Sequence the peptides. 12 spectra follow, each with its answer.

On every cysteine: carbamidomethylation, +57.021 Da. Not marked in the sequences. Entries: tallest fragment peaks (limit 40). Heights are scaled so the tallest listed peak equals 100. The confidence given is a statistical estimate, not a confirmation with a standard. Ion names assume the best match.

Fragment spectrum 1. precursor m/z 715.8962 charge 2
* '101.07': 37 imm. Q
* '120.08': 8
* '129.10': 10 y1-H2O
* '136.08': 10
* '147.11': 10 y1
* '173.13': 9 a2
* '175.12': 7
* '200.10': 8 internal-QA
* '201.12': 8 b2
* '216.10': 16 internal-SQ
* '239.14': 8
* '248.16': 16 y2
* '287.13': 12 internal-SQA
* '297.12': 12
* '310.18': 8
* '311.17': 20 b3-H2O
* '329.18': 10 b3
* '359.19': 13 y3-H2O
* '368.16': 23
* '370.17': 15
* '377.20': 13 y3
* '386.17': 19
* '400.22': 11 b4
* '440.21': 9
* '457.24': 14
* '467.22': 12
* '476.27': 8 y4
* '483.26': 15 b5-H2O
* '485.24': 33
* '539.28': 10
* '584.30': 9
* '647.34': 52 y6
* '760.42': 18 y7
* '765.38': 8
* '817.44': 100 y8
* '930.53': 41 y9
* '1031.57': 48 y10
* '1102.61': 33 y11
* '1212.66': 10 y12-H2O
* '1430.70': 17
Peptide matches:
  ISQATLGIGNVETK | 99%
Formula: C61H107N17O22 | Explained intensity: 70% | Bonds covered: 11 of 13 | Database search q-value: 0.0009 | Neutral mass: 1429.778 Da

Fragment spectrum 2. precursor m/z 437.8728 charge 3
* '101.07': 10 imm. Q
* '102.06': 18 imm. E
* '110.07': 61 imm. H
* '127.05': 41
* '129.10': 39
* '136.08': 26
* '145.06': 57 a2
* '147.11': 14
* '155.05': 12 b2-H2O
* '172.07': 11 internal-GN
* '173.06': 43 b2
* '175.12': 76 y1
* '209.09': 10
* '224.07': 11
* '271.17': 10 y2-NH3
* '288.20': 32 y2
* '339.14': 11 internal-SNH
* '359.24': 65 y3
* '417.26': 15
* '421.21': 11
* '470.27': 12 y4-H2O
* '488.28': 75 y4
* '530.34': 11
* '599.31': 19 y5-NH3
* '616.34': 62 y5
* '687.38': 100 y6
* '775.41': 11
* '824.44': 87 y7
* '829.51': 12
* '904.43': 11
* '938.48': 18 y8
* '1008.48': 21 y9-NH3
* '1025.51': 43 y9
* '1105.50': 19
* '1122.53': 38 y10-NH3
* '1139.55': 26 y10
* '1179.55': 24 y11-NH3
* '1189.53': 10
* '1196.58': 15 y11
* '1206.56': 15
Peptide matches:
  DGNSNHAQEALR | 99%
Formula: C51H82N20O21 | Explained intensity: 79% | Bonds covered: 11 of 11 | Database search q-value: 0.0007 | Neutral mass: 1310.597 Da

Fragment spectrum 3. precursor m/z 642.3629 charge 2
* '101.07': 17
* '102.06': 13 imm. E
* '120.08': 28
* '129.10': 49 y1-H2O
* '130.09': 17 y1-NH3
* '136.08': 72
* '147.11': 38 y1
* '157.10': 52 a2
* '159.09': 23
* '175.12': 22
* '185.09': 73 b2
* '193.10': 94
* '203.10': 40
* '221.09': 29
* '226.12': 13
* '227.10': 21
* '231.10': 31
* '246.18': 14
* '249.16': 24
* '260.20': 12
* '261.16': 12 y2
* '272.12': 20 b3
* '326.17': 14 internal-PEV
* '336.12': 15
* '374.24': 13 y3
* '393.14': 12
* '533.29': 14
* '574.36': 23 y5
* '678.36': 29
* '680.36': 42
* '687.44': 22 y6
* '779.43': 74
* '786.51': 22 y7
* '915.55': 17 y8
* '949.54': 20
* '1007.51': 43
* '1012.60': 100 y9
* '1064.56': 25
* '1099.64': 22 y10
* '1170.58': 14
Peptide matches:
  SPSPEVISILNK | 99%
Formula: C57H98N14O19 | Explained intensity: 41% | Bonds covered: 9 of 11 | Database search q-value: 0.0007 | Neutral mass: 1282.711 Da

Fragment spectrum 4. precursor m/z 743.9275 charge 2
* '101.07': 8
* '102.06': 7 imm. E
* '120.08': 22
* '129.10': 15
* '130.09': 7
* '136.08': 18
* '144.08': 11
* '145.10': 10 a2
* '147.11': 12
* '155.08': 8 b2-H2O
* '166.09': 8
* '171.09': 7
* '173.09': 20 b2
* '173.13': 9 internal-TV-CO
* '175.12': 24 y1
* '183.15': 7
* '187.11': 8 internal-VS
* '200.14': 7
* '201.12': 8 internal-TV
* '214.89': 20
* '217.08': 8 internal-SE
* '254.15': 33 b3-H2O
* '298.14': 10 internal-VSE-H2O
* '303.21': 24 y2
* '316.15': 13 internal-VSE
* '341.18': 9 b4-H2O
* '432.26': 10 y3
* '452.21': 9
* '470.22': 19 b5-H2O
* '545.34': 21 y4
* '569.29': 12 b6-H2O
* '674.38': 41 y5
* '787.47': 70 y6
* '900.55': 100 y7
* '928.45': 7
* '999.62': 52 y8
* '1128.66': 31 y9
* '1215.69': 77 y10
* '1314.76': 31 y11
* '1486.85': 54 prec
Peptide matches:
  ATVSEVLLELEKR | 99%
Formula: C65H115N17O22 | Explained intensity: 82% | Bonds covered: 11 of 12 | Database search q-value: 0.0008 | Neutral mass: 1485.840 Da

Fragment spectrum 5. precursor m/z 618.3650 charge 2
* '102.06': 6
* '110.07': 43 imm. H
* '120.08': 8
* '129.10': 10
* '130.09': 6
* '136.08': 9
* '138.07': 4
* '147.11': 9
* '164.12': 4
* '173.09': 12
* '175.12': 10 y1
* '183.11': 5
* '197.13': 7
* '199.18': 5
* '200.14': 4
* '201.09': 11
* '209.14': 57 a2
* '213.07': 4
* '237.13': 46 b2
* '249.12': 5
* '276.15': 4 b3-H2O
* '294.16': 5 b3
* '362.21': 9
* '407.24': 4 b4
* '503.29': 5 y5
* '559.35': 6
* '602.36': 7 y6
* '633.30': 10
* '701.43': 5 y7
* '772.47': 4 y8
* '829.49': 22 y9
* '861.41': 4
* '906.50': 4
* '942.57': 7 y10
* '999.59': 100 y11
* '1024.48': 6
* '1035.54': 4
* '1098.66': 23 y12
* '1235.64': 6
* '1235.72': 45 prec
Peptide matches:
  HVGLGAVVGAISR | 99%
Formula: C54H94N18O15 | Explained intensity: 71% | Bonds covered: 9 of 12 | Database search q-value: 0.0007 | Neutral mass: 1234.715 Da

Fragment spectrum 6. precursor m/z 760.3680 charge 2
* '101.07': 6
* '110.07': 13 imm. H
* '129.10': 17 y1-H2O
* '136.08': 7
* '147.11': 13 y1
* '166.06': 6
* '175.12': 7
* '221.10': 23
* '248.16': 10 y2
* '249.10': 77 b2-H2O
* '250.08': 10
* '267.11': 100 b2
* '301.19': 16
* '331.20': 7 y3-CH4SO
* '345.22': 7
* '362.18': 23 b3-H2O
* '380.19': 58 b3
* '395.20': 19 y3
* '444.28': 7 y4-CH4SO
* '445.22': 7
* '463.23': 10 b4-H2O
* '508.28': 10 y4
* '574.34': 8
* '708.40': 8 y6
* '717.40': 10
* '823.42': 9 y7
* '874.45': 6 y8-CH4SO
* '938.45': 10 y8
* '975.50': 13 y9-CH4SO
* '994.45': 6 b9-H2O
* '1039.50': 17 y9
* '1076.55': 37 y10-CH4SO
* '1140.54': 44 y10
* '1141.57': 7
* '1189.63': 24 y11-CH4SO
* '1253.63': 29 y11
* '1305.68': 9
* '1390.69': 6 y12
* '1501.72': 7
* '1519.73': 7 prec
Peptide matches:
  EHLTTDDSLLM(ox)TK | 99%
Formula: C63H106N16O25S | Explained intensity: 82% | Bonds covered: 11 of 12 | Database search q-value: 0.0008 | Neutral mass: 1518.721 Da

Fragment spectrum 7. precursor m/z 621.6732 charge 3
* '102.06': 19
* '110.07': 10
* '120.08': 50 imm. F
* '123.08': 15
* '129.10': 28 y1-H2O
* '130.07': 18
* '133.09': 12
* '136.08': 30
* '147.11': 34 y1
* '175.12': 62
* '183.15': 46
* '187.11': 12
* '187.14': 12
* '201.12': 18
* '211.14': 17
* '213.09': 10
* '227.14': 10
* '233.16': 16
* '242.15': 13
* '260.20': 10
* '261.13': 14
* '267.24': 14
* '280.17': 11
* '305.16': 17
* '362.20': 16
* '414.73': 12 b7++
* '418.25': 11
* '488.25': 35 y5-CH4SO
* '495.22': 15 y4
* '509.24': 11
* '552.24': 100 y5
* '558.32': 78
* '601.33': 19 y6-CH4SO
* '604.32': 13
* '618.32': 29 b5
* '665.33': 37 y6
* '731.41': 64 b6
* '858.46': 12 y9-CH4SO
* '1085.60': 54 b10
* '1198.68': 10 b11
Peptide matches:
  KDVQFLPISGLLGSNM(ox)K | 99%
Formula: C83H139N21O25S | Explained intensity: 49% | Bonds covered: 8 of 16 | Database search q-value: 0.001 | Neutral mass: 1861.998 Da

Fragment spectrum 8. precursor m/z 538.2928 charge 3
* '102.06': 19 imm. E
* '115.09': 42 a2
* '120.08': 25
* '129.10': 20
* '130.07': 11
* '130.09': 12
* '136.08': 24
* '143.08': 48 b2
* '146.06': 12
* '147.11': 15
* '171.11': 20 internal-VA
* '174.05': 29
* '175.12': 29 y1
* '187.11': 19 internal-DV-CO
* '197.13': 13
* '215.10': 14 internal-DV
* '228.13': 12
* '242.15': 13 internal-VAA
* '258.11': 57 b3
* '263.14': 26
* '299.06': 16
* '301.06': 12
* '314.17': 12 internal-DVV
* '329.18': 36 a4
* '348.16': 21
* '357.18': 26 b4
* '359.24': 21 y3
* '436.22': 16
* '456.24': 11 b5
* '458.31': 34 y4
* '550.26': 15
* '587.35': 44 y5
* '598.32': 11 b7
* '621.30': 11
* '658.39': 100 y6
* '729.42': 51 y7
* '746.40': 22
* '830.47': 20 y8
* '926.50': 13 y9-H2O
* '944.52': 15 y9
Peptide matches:
  AADVVAAANTAAEVALR | 99%
Formula: C68H117N21O24 | Explained intensity: 68% | Bonds covered: 13 of 16 | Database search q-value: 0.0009 | Neutral mass: 1611.857 Da

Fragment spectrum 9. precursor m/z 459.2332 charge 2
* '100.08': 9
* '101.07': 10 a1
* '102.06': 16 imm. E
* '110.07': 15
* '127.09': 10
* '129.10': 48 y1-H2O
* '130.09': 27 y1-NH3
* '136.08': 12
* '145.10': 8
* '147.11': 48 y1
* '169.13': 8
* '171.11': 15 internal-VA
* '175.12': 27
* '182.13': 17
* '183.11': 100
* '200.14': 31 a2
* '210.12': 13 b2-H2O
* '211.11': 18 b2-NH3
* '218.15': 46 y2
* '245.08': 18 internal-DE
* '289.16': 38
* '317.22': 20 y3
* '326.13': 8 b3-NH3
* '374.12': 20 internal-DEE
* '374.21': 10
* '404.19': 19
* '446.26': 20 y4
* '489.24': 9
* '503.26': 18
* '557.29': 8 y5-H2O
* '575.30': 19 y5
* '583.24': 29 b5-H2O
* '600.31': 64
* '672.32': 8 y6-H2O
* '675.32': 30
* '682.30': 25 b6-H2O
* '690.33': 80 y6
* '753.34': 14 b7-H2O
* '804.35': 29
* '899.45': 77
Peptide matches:
  QVDEEVAK | 99%
Formula: C38H64N10O16 | Explained intensity: 52% | Bonds covered: 6 of 7 | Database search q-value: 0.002 | Neutral mass: 916.452 Da

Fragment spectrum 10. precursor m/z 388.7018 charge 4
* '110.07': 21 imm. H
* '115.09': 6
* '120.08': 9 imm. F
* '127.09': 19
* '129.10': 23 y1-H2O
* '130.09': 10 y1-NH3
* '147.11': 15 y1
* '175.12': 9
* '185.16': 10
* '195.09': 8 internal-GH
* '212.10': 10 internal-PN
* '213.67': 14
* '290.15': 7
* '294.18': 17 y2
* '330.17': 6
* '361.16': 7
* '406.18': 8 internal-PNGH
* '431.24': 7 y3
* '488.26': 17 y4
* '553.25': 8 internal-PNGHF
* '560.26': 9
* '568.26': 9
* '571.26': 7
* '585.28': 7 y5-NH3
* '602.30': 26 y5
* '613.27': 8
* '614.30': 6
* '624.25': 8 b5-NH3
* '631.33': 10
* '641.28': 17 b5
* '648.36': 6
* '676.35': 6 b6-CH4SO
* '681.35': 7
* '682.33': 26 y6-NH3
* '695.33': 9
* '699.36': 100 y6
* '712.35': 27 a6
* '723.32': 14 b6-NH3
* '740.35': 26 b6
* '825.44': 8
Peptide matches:
  M(ox)KHNNVIPNGHFK | 98%
Formula: C68H106N22O18S | Explained intensity: 72% | Bonds covered: 8 of 12 | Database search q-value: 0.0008 | Neutral mass: 1550.778 Da

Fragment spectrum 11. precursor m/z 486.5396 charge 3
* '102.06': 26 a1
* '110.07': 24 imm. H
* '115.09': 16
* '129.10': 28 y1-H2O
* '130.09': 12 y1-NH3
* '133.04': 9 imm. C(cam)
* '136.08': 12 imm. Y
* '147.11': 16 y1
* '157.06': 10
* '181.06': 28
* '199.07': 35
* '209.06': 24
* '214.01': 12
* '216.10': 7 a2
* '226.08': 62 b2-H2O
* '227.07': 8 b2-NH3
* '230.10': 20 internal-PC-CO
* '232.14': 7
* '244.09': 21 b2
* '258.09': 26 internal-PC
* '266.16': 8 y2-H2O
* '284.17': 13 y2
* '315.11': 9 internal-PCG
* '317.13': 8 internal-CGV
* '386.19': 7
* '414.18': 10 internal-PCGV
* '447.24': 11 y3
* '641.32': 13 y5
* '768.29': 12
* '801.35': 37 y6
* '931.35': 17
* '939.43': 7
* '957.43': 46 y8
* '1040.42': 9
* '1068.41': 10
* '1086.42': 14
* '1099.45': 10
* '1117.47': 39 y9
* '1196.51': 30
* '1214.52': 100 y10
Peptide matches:
  ENPCGVCGHYHK | 99%
Formula: C60H88N20O19S2 | Explained intensity: 70% | Bonds covered: 8 of 11 | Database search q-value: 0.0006 | Neutral mass: 1456.597 Da

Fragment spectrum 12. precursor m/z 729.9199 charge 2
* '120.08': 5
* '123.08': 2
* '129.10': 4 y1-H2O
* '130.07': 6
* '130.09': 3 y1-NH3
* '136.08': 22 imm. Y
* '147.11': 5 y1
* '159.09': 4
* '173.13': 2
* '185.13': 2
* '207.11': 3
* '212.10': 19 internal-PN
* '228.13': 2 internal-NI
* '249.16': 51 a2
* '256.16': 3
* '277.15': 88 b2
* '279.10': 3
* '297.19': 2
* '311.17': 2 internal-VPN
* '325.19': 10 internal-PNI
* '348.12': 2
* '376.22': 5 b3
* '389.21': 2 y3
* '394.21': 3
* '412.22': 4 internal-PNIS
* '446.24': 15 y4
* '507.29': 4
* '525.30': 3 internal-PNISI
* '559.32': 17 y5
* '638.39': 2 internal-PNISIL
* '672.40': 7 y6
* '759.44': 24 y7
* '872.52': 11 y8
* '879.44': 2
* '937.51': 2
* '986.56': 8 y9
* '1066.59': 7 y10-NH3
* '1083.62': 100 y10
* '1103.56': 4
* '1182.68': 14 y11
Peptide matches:
  IYVPNISILGNQK | 99%
Formula: C67H111N17O19 | Explained intensity: 90% | Bonds covered: 10 of 12 | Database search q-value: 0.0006 | Neutral mass: 1457.825 Da

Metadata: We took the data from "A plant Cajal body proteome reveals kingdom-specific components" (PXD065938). The sample was prepared from Nicotiana benthamiana. The peptides result from digestion with trypsin. These are deconvoluted peaks, so an ion of higher charge, the precursor included, can appear at its 1+ m/z.